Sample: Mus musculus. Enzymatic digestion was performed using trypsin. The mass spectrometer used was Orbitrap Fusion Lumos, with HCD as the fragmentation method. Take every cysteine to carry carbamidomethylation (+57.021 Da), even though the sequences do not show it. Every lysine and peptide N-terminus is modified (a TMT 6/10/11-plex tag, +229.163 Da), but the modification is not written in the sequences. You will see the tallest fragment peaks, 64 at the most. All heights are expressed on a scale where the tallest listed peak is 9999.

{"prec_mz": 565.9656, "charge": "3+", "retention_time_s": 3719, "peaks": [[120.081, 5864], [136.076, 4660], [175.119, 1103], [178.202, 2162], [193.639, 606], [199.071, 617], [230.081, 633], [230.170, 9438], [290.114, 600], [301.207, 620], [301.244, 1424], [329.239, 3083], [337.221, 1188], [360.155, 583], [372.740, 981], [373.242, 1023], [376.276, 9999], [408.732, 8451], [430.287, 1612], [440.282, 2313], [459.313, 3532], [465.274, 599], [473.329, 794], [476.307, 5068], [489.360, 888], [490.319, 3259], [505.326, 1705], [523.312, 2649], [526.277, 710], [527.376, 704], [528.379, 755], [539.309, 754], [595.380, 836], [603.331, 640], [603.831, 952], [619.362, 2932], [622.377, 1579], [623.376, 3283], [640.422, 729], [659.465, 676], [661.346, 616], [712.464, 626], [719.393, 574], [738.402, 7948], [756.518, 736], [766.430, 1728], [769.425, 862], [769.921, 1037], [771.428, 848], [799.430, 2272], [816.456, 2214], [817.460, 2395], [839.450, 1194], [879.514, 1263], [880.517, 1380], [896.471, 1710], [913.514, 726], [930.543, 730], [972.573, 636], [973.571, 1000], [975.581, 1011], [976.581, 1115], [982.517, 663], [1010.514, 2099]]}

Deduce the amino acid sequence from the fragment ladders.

Since the precursor at m/z 565.9656 has charge 3+, its neutral mass is 1694.875 Da.

b series, N-terminal residue first, counted from a proton (1.007):
b1 329.239: +328.232 = V with the terminal +229.16
b2 476.307: +147.068 = F
b3 623.376: +147.069 = F
b4 738.402: +115.026 = D
b5 839.450: +101.048 = T
b6 896.471: +57.021 = G
b7 1010.514: +114.043 = N
Going from the last b ion to the whole peptide (MH+ minus water): 667.36 = an open gap

Sequence with mass gaps: VFFDTGN[667.36].

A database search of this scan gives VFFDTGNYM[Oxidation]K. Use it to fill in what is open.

667.36 = YM[Oxidation]K[TMT6plex] (calculated 667.357)
Whole peptide: calculated 1694.874 Da, measured 1694.875.

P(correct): 99%
Identified fragments: 376.28: y1, 230.17: cleaved tag, 738.40: b4, 120.08: F immonium, 476.31: b2, 136.08: Y immonium, 459.31: y2-CH4SO, 623.38: b3, 329.24: b1, 523.31: y2, 1010.51: b7, 896.47: b6, 622.38: y3-CH4SO, 301.24: a1, 839.45: b5, 595.38: a3, 982.52: a7
Apparently also in the isolation window: RAPFDLFENK, 3+, precursor 565.66. Ions: 490.32: y2, 619.36: y3, 766.43: y4, 816.46: b5, 879.51: y5